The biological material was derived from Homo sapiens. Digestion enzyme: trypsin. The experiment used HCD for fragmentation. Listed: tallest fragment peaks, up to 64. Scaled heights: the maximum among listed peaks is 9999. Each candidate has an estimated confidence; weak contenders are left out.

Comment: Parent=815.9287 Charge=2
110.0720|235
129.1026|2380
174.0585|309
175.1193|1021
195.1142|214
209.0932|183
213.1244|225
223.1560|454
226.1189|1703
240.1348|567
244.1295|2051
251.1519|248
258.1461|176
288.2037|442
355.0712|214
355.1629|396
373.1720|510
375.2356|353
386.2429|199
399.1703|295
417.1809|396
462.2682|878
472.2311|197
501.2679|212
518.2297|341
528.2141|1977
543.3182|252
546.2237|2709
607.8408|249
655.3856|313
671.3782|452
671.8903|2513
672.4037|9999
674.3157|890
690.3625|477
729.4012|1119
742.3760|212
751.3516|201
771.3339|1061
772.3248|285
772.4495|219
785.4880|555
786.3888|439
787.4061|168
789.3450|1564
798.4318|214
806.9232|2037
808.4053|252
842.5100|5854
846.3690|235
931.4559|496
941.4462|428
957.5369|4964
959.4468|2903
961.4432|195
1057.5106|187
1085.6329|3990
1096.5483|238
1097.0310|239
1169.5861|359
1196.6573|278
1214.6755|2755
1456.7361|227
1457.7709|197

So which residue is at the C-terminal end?
Arginine, R.

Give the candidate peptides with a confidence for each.
(+42.01)-MDKEKDGIPISSLR 0.99

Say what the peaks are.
{"174.0585": "b1", "175.1193": "y1", "240.1348": "int(KE-H2O)", "244.1295": "int(DK)", "258.1461": "int(KE)", "288.2037": "y2", "355.1629": "int(DKE-H2O)", "373.1720": "int(DKE)", "375.2356": "y3", "386.2429": "int(KEK)", "399.1703": "b3-H2O", "417.1809": "b3", "462.2682": "y4", "501.2679": "int(DKEK)", "518.2297": "a4", "528.2141": "b4-H2O", "543.3182": "y10²⁺", "546.2237": "b4", "607.8408": "y11²⁺", "671.8903": "y12²⁺", "672.4037": "y6", "674.3157": "b5", "729.4012": "y13²⁺", "771.3339": "b6-H2O", "772.3248": "b6-NH3", "785.4880": "y7", "789.3450": "b6", "806.9232": "parent-H2O²⁺", "842.5100": "y8", "846.3690": "b7", "931.4559": "a8", "941.4462": "b8-H2O", "957.5369": "y9", "959.4468": "b8", "1085.6329": "y10", "1169.5861": "b10", "1196.6573": "y11-H2O", "1214.6755": "y11", "1456.7361": "b13"}